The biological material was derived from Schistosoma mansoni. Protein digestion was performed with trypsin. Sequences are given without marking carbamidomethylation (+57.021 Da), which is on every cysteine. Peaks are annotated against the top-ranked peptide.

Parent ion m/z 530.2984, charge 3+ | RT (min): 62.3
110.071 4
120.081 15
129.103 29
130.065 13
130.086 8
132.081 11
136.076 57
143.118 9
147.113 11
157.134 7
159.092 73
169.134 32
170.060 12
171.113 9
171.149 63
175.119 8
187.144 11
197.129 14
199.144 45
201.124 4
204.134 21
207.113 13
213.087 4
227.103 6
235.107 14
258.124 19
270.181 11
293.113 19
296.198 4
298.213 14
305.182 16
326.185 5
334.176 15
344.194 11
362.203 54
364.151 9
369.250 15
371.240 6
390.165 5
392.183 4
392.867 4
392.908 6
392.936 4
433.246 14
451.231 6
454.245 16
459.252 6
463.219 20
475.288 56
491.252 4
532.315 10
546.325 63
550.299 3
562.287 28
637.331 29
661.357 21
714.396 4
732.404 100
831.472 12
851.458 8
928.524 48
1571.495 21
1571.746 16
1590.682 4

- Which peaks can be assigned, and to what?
  y1 147.113 | y2 204.134 | y3 305.182 | y4 362.203 | y5 475.288 | y6 546.325 | y7 732.404 | y8 831.472 | y9 928.524 | b2 199.144 | b3 298.213 | b4 369.250 | b5 532.315 | b6 661.357 | y1-H2O 129.103 | y1-NH3 130.086 | y4-H2O 344.194 | y7-H2O 714.396 | y12-H2O++ 637.331 | a2 171.149 | int(VA-CO) 143.118 | int(PV-CO) 169.134 | int(VA) 171.113 | int(PV) 197.129 | int(AY-CO) 207.113 | int(EP) 227.103 | int(AY) 235.107 | int(WA) 258.124 | int(VVA) 270.181 | int(YE) 293.113 | int(VAY) 334.176 | int(AYE) 364.151 | int(YEP) 390.165 | int(VVAY) 433.246 | int(PVWA) 454.245 | int(VAYE) 463.219 | immonium Y 136.076 | immonium W 159.092

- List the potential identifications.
  VVVAYEPVWAIGTGK
Conf.: almost certain
Lower-ranked matches: none close